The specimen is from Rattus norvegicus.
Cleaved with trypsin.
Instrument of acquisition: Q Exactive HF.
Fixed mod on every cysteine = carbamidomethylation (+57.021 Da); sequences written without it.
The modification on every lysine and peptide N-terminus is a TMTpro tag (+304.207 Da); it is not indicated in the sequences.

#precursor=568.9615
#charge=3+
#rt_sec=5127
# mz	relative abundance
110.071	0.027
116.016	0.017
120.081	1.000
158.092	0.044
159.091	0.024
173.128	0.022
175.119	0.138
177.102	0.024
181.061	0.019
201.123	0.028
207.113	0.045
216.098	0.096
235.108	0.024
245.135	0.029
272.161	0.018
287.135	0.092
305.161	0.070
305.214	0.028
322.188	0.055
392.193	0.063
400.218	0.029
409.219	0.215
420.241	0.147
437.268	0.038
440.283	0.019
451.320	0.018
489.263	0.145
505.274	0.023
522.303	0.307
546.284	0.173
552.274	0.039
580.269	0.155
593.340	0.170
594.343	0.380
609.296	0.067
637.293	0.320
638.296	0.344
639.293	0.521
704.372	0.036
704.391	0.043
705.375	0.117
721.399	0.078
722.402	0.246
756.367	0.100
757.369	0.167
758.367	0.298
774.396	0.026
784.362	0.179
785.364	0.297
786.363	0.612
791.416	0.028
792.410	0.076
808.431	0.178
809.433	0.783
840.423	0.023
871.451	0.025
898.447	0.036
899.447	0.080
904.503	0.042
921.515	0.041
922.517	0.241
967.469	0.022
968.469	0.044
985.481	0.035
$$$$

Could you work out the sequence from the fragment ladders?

The neutral mass of the precursor (m/z 568.9615, 3+) is 1703.863 Da.

y series read C-terminus first; origin at water plus a proton (19.018):
y1 175.119: +156.101 = R
y2 322.188: +147.069 = F
y3 409.219: +87.031 = S
y4 522.303: +113.084 = L/I
y5 593.340: +71.037 = A
y6 721.399: +128.059 = Q
y7 808.431: +87.032 = S
y8 921.515: +113.084 = L/I
Step from the last y ion to MH+: 783.35 = an unassigned stretch

b ions read from the N-terminal end; the starting point is a proton (1.007):
b1 420.241: +419.234 = D with the terminal +304.21
b2 580.269: +160.028 = C(+57.02)
b3 637.293: +57.024 = G
b4 784.362: +147.069 = F

The matched peptide is DCGFLSQALSFR, calculated mass 1703.863 Da. Caveat: nothing in these steps tells L from I.

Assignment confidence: 0.99
Peak assignments: 175.119 is y1, 322.188 is y2, 409.219 is y3, 522.303 is y4, 593.340 is y5, 721.399 is y6, 808.431 is y7, 921.515 is y8, 420.241 is b1, 580.269 is b2, 637.293 is b3, 784.362 is b4, 158.092 is y1-NH3, 305.161 is y2-NH3, 392.193 is y3-NH3, 505.274 is y4-NH3, 704.372 is y6-NH3, 552.274 is a2, 609.296 is a3, 756.367 is a4, 272.161 is int. ALS, 287.135 is int. SQA, 400.218 is int. LSQA, 120.081 is imm. F, 305.214 is cleaved tag